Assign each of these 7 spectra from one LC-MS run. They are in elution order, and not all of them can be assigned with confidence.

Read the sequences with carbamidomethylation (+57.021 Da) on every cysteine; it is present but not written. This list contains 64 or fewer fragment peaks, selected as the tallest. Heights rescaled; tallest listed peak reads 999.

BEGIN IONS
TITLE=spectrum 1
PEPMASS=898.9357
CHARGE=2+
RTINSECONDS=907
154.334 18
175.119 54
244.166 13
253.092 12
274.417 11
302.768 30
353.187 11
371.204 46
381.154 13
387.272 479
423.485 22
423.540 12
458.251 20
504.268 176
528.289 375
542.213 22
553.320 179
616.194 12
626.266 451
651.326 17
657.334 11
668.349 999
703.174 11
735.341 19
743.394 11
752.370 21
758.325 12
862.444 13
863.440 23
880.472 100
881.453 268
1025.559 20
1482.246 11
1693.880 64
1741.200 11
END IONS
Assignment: no peptide assigned

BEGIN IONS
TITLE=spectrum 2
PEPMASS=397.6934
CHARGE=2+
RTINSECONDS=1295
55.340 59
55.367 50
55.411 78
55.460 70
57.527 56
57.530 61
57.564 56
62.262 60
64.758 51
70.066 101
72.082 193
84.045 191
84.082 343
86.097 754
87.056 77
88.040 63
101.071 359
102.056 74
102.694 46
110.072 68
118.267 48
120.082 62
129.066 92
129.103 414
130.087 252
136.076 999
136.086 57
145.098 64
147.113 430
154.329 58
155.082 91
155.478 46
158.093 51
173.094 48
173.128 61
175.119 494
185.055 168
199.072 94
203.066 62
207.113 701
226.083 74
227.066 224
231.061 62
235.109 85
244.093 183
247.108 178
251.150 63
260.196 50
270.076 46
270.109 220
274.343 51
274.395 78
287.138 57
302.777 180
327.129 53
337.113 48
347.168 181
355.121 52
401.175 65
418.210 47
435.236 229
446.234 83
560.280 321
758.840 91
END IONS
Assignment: AYNVGDR
Estimated confidence: possible
Fragment ions: imm(V) at 72.08 | imm(N) at 87.06 | imm(D) at 88.04 | imm(Y) at 136.08 | y1-NH3+ at 158.09 | y1+ at 175.12 | a2+ at 207.11 | b2+ at 235.11 | y3+ at 347.17 | y4+ at 446.23 | y5+ at 560.28

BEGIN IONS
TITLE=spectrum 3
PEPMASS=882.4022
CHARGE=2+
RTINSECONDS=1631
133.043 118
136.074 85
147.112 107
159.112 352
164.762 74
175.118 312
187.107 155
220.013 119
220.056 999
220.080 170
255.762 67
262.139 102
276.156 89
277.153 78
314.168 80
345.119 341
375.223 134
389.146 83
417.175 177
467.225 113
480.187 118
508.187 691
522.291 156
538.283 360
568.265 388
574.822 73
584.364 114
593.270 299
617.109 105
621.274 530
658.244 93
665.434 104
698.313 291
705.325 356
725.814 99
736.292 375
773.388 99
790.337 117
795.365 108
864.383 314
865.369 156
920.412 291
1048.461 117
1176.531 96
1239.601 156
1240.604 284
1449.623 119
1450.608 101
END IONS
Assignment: unknown

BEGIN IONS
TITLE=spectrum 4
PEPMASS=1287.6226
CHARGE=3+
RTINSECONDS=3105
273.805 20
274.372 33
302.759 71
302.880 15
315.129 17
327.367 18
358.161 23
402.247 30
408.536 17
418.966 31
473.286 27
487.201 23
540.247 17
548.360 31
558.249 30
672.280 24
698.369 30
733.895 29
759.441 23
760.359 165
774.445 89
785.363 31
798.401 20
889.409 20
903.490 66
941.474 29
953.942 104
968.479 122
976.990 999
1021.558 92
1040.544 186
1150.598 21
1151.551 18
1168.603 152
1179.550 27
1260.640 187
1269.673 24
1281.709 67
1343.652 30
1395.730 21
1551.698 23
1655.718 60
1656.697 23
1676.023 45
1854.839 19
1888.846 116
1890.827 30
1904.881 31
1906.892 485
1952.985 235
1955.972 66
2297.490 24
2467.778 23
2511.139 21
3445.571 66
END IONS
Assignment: unknown

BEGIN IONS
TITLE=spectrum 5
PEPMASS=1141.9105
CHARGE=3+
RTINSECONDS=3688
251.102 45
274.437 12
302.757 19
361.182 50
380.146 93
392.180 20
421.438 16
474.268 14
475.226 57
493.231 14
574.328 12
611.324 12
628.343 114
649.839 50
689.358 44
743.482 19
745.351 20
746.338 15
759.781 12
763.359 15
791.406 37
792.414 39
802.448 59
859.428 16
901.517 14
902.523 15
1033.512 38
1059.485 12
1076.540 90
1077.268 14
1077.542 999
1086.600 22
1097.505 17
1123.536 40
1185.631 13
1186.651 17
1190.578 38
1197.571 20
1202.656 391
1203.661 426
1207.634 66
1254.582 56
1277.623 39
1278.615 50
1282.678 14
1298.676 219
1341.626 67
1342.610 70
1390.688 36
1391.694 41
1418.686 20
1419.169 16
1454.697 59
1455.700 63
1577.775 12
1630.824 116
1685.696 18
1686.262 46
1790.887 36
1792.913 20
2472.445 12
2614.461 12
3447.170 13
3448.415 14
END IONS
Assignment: no confident match

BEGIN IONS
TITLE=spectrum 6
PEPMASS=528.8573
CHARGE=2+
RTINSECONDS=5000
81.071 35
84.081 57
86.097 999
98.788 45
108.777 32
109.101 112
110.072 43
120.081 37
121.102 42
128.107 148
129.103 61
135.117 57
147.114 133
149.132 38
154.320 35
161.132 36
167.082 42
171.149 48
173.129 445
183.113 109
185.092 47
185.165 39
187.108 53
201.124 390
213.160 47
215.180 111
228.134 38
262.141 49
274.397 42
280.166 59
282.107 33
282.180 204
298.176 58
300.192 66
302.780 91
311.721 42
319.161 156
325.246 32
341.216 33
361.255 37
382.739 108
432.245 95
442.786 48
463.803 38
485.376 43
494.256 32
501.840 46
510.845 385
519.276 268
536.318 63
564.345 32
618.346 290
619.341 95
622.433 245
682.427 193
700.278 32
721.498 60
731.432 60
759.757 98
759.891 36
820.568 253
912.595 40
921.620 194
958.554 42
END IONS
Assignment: unassigned
Part of the spectrum fits: VDPSIIGGLIVSIGDK/3 at m/z 528.31, with y1+ at 147.11 | y2+ at 262.14 | y3+ at 319.16 | y4+ at 432.25 | y5+ at 519.28 | y6+ at 618.35 | y7+ at 731.43 | y10+ at 958.55

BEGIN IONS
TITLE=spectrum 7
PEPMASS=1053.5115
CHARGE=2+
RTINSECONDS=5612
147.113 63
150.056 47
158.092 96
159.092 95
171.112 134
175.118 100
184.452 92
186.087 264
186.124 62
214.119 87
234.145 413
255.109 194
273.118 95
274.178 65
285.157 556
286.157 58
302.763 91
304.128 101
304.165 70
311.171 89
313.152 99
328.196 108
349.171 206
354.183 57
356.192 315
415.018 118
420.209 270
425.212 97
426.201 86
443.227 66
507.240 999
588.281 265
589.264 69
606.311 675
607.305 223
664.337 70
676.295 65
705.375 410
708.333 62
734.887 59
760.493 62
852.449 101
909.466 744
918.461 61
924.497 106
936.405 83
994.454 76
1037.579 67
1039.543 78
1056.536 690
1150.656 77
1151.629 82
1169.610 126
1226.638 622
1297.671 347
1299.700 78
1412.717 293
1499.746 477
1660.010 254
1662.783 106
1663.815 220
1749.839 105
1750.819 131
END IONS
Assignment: not identified

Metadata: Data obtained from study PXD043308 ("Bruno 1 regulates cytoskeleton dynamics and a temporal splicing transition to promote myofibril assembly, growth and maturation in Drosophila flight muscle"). The sample was taken from Drosophila melanogaster. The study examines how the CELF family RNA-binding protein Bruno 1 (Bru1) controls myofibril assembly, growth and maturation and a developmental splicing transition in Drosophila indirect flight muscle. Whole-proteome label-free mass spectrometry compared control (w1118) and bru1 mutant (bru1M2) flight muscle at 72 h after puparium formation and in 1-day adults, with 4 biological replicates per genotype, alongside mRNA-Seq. Dissected flight muscle (30 flies per sample) processed with iST kit (trypsin); peptides separated on 25 cm C18 nanoLC column, 100 min gradient; Q Exactive HF, data-dependent top-10 acquisition, label-free. Sample details: material: flight muscle. Enzyme: trypsin. The measurements used Q Exactive HF as the mass spectrometer and HCD for fragmentation.